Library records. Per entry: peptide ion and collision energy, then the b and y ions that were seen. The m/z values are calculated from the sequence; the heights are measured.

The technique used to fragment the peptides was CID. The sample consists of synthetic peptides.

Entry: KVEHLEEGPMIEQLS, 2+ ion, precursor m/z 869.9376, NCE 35
347.193; 8 (y_3)
357.213; 7 (b_3)
433.224; 1 (b_7²⁺)
476.235; 15 (y_4)
494.272; 16 (b_4)
510.261; 12 (b_9²⁺)
575.782; 12 (b_10²⁺)
589.319; 14 (y_5)
607.356; 46 (b_5)
632.324; 52 (b_11²⁺)
696.845; 49 (b_12²⁺)
720.360; 5 (y_6)
736.399; 62 (b_6)
756.356; 6 (y_13²⁺)
760.874; 407 (b_13²⁺)
805.890; 13 (y_14²⁺)
817.412; 1000 (y_7)
817.416; 1000 (b_14²⁺)
865.441; 1 (b_7)
874.434; 2 (y_8)
922.463; 43 (b_8)
1003.477; 27 (y_9)
1019.516; 7 (b_9)
1132.519; 38 (y_10)
1150.556; 51 (b_10)
1245.603; 18 (y_11)
1263.640; 146 (b_11)
1382.662; 19 (y_12)
1392.683; 63 (b_12)
1511.705; 6 (y_13)
1520.741; 5 (b_13)
1610.773; 2 (y_14)

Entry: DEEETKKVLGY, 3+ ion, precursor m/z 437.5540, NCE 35
354.226; 287 (y_6²⁺)
366.656; 29 (b_6²⁺)
374.119; 82 (b_3)
404.750; 656 (y_7²⁺)
430.703; 2 (b_7²⁺)
451.255; 51 (y_4)
469.271; 275 (y_8²⁺)
480.238; 1000 (b_8²⁺)
503.162; 117 (b_4)
536.780; 70 (b_9²⁺)
565.290; 195 (b_10²⁺)
579.350; 106 (y_5)
598.314; 408 (y_10²⁺)
604.210; 37 (b_5)
707.445; 110 (y_6)
732.305; 6 (b_6)
808.493; 19 (y_7)
860.400; 3 (b_7)
937.535; 3 (y_8)
959.468; 3 (b_8)
1066.578; 1 (y_9)

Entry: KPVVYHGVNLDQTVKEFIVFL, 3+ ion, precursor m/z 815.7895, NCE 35
279.170; 74 (y_2)
294.181; 1 (b_5²⁺)
325.223; 1 (b_3)
362.711; 2 (b_6²⁺)
378.239; 15 (y_3)
391.221; 1 (b_7²⁺)
424.292; 4 (b_4)
440.756; 4 (b_8²⁺)
448.268; 1 (y_7²⁺)
491.323; 6 (y_4)
497.777; 7 (b_9²⁺)
497.802; 7 (y_8²⁺)
548.326; 2 (y_9²⁺)
554.319; 24 (b_10²⁺)
587.355; 6 (b_5)
611.833; 36 (b_11²⁺)
612.355; 36 (y_10²⁺)
638.391; 3 (y_5)
675.862; 25 (b_12²⁺)
724.414; 32 (b_6)
726.386; 41 (b_13²⁺)
726.411; 41 (y_12²⁺)
767.434; 25 (y_6)
775.920; 153 (b_14²⁺)
781.436; 6 (b_7)
783.432; 9 (y_13²⁺)
832.967; 3 (y_14²⁺)
839.967; 25 (b_15²⁺)
861.477; 3 (y_15²⁺)
880.504; 6 (b_8)
895.529; 26 (y_7)
904.489; 19 (b_16²⁺)
930.007; 4 (y_16²⁺)
978.023; 82 (b_17²⁺)
994.547; 11 (b_9)
994.597; 11 (y_8)
1011.538; 7 (y_17²⁺)
1034.565; 317 (b_18²⁺)
1084.099; 1000 (b_19²⁺)
1095.645; 13 (y_9)
1110.607; 5 (y_19²⁺)
1157.633; 77 (b_20²⁺)
1159.133; 59 (y_20²⁺)
1222.658; 10 (b_11)
1223.703; 10 (y_10)
1338.730; 4 (y_11)
1350.716; 2 (b_12)
1451.764; 2 (b_13)
1451.814; 2 (y_12)
1550.833; 6 (b_14)
1565.857; 1 (y_13)
1721.947; 1 (y_15)

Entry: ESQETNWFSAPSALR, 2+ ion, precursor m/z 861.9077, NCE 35
288.203; 16 (y_2)
345.140; 9 (b_3)
359.240; 22 (y_3)
446.272; 24 (y_4)
474.183; 29 (b_4)
543.325; 1000 (y_5)
575.231; 27 (b_5)
614.362; 338 (y_6)
625.320; 16 (y_11²⁺)
689.274; 30 (b_6)
701.394; 518 (y_7)
753.870; 42 (y_13²⁺)
797.386; 59 (y_14²⁺)
848.462; 515 (y_8)
875.353; 74 (b_7)
1022.421; 133 (b_8)
1034.542; 212 (y_9)
1109.453; 95 (b_9)
1148.585; 189 (y_10)
1180.491; 234 (b_10)
1249.632; 85 (y_11)
1277.543; 7 (b_11)
1364.575; 5 (b_12)
1378.675; 50 (y_12)
1435.612; 21 (b_13)
1506.734; 3 (y_13)
1548.697; 45 (b_14)
1593.766; 2 (y_14)

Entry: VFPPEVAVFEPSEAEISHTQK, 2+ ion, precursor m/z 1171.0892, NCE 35
344.197; 2 (b_3)
376.219; 28 (y_3)
441.250; 10 (b_4)
513.278; 35 (y_4)
565.278; 40 (y_10²⁺)
570.292; 23 (b_5)
600.310; 126 (y_5)
669.361; 86 (b_6)
713.394; 89 (y_6)
740.398; 201 (b_7)
839.466; 270 (b_8)
842.437; 54 (y_7)
913.474; 84 (y_8)
950.968; 6 (y_17²⁺)
986.535; 209 (b_9)
1042.516; 38 (y_9)
1098.036; 94 (b_20²⁺)
1115.577; 429 (b_10)
1121.555; 76 (y_20²⁺)
1129.548; 42 (y_10)
1226.601; 1000 (y_11)
1299.662; 12 (b_12)
1355.644; 381 (y_12)
1428.705; 27 (b_13)
1502.712; 693 (y_13)
1601.781; 281 (y_14)
1628.784; 31 (b_15)
1672.818; 280 (y_15)
1741.868; 89 (b_16)
1771.886; 50 (y_16)
1828.900; 9 (b_17)
1900.929; 7 (y_17)
1965.959; 30 (b_18)
1997.981; 93 (y_18)

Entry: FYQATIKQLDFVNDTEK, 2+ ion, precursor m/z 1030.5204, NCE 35
311.139; 35 (b_2)
377.203; 167 (y_3)
439.198; 106 (b_3)
484.222; 2 (y_8²⁺)
492.230; 236 (y_4)
510.235; 60 (b_4)
547.306; 9 (b_9²⁺)
606.273; 178 (y_5)
611.282; 58 (b_5)
678.353; 47 (b_11²⁺)
705.341; 136 (y_6)
724.366; 160 (b_6)
725.383; 70 (y_12²⁺)
784.909; 26 (b_13²⁺)
811.425; 74 (y_14²⁺)
842.422; 32 (b_14²⁺)
852.410; 833 (y_7)
852.461; 833 (b_7)
875.455; 95 (y_15²⁺)
892.946; 56 (b_15²⁺)
956.986; 67 (y_16²⁺)
957.468; 63 (b_16²⁺)
967.437; 336 (y_8)
980.520; 176 (b_8)
1080.521; 257 (y_9)
1093.604; 195 (b_9)
1208.579; 1000 (y_10)
1208.631; 1000 (b_10)
1336.674; 598 (y_11)
1355.699; 103 (b_11)
1449.758; 147 (y_12)
1454.768; 259 (b_12)
1550.806; 110 (y_13)
1568.811; 31 (b_13)
1621.843; 76 (y_14)
1683.838; 127 (b_14)
1749.902; 8 (y_15)
1784.885; 15 (b_15)
1913.928; 12 (b_16)

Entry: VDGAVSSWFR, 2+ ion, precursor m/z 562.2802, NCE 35
175.119; 61 (y_1)
215.103; 65 (b_2)
272.124; 50 (b_3)
322.187; 70 (y_2)
343.161; 285 (b_4)
391.203; 23 (y_6²⁺)
426.722; 21 (y_7²⁺)
442.230; 231 (b_5)
455.233; 30 (y_8²⁺)
508.267; 125 (y_3)
512.746; 70 (y_9²⁺)
529.262; 62 (b_6)
595.299; 188 (y_4)
616.294; 33 (b_7)
682.331; 1000 (y_5)
781.399; 469 (y_6)
802.373; 46 (b_8)
852.436; 47 (y_7)
909.458; 222 (y_8)
949.441; 30 (b_9)
1024.485; 73 (y_9)

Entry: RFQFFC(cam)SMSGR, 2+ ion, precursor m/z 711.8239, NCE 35
232.140; 39 (y_2)
269.126; 27 (y_5²⁺)
304.177; 132 (b_2)
319.172; 109 (y_3)
432.235; 203 (b_3)
443.705; 44 (b_6²⁺)
450.213; 206 (y_4)
487.221; 58 (b_7²⁺)
496.210; 145 (y_8²⁺)
537.245; 335 (y_5)
552.741; 123 (b_8²⁺)
560.239; 108 (y_9²⁺)
579.304; 424 (b_4)
596.257; 106 (b_9²⁺)
624.768; 96 (b_10²⁺)
633.773; 137 (y_10²⁺)
697.276; 964 (y_6)
726.372; 467 (b_5)
844.344; 495 (y_7)
886.403; 621 (b_6)
973.435; 510 (b_7)
991.412; 626 (y_8)
1104.475; 643 (b_8)
1119.471; 618 (y_9)
1191.507; 385 (b_9)
1248.529; 633 (b_10)
1266.539; 1000 (y_10)